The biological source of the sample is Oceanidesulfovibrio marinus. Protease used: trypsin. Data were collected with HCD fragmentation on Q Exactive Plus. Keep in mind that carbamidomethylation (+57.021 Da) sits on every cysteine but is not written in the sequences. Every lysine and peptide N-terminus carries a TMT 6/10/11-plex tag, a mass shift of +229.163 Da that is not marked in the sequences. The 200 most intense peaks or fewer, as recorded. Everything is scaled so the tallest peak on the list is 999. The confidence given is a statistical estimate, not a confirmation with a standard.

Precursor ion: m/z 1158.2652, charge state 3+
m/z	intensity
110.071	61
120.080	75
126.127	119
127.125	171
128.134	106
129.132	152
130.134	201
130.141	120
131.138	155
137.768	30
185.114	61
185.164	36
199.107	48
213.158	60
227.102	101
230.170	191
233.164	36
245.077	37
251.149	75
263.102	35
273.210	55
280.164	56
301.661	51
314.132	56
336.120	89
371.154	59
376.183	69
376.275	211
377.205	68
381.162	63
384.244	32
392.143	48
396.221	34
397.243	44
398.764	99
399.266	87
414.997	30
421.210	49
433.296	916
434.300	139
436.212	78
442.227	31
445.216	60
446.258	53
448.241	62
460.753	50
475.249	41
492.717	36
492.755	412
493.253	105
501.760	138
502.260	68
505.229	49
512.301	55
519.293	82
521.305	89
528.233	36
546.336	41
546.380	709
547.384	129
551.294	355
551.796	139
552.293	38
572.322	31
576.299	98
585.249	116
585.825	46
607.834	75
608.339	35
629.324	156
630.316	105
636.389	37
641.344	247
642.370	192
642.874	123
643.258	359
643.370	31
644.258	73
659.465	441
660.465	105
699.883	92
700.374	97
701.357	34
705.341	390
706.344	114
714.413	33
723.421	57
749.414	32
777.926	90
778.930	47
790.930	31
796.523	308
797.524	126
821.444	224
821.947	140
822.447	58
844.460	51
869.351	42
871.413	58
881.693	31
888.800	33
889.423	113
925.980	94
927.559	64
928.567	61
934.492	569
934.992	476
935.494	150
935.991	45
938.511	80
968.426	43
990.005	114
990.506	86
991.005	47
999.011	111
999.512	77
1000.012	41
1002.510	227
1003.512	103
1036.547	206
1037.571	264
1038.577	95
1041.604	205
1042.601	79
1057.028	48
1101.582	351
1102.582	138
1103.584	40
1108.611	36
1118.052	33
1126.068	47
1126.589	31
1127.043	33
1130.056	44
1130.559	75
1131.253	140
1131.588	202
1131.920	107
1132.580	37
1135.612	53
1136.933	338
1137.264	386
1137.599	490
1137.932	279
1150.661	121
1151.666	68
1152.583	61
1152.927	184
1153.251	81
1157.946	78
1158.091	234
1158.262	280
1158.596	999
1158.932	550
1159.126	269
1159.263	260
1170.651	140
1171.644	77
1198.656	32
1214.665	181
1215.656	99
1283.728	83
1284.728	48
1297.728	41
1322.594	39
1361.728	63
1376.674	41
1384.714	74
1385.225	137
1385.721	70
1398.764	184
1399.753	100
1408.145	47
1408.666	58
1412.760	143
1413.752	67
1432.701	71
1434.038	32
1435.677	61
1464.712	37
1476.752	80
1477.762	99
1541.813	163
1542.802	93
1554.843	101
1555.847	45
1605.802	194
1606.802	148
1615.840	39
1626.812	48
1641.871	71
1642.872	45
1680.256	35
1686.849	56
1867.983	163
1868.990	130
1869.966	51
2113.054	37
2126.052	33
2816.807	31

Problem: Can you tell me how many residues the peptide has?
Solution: Residues: 27.

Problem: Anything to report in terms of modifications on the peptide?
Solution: Yes, the following: oxidation on M1.

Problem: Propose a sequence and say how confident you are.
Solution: M[Oxidation]AQEPSLVLFDEPESGVDLENMHLIGK
Confidence: 0.99
Runners-up: none

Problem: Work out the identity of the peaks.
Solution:
imm. H: 110.07
imm. F: 120.08
tag reporter: 126.13
tag reporter: 127.13
tag reporter: 128.13
tag reporter: 129.13
tag reporter: 130.13
tag reporter: 130.14
tag reporter: 131.14
int. LV-CO: 185.16
int. EP-CO: 199.11
int. LV: 213.16
int. EP: 227.10
intact tag: 230.17
int. DE: 245.08
int. HL: 251.15
int. FD: 263.10
int. EPS: 314.13
int. PESG: 371.15
int. LFD: 376.18
y1: 376.28
b1: 377.21
b2-CH4SO: 384.24
int. FDE: 392.14
int. PSLV: 397.24
y5(2+): 398.76
y5(2+) M+1: 399.27
y2: 433.30
y2 M+1: 434.30
b2: 448.24
int. LFDE: 505.23
b3-CH4SO: 512.30
y7(2+): 521.31
y3: 546.38
y3 M+1: 547.38
b3: 576.30
int. PESGVD: 585.25
y8(2+): 585.83
b4-CH4SO: 641.34
y9(2+): 642.37
y9(2+) M+1: 642.87
y9(2+) M+2: 643.37
y4: 659.47
y4 M+1: 660.47
y10(2+): 699.88
b4: 705.34
b4 M+1: 706.34
y11(2+): 749.41
y12(2+): 777.93
y5: 796.52
y5 M+1: 797.52
y13(2+): 821.44
y13(2+) M+1: 821.95
y13(2+) M+2: 822.45
b6-H2O: 871.41
b6: 889.42
y15-NH3(2+): 925.98
y6: 927.56
y6 M+1: 928.57
y15(2+): 934.49
y15(2+) M+1: 934.99
y15(2+) M+2: 935.49
y15(2+) M+3: 935.99
b7-CH4SO: 938.51
y16-H2O(2+): 990.01
y16-H2O(2+) M+1: 990.51
y16-H2O(2+) M+2: 991.01
y16(2+): 999.01
y16(2+) M+1: 999.51
y16(2+) M+2: 1000.01
b7: 1002.51
b7 M+1: 1003.51
y7: 1041.60
y7 M+1: 1042.60
b8: 1101.58
b8 M+1: 1102.58
b8 M+2: 1103.58
y18(2+): 1130.06
y18(2+) M+1: 1130.56
parent-CH4SO(3+): 1136.93
parent-CH4SO(3+) M+1: 1137.26
parent-CH4SO(3+) M+2: 1137.60
parent-CH4SO(3+) M+3: 1137.93
b9-CH4SO: 1150.66
b9-CH4SO M+1: 1151.67
parent-NH3(3+): 1152.58
parent-NH3(3+) M+1: 1152.93
parent-NH3(3+) M+2: 1153.25
parent(3+): 1158.26
parent(3+) M+1: 1158.60
parent(3+) M+2: 1158.93
parent(3+) M+3: 1159.26
y8: 1170.65
y8 M+1: 1171.64
b9: 1214.67
y9: 1283.73
y9 M+1: 1284.73
b10-CH4SO: 1297.73
b10: 1361.73
y23(2+): 1384.71
y23(2+) M+1: 1385.23
y23(2+) M+2: 1385.72
y10: 1398.76
b11-CH4SO: 1412.76
b11-CH4SO M+1: 1413.75
b11: 1476.75
b11 M+1: 1477.76
y12: 1554.84
y12 M+1: 1555.85
b12: 1605.80
b12 M+1: 1606.80
y13: 1641.87
y13 M+1: 1642.87
y15: 1867.98
y15 M+1: 1868.99
b18-CH4SO: 2126.05

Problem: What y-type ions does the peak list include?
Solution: y1, y2, y3, y4, y5, y6, y7, y8, y9, y10, y11, y12, y13, y15, y16, y18 and y23.

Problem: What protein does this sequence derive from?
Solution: ABC transporter ATP-binding protein (DQK91_11760, A0A6P1ZJG6), residues 145 to 171.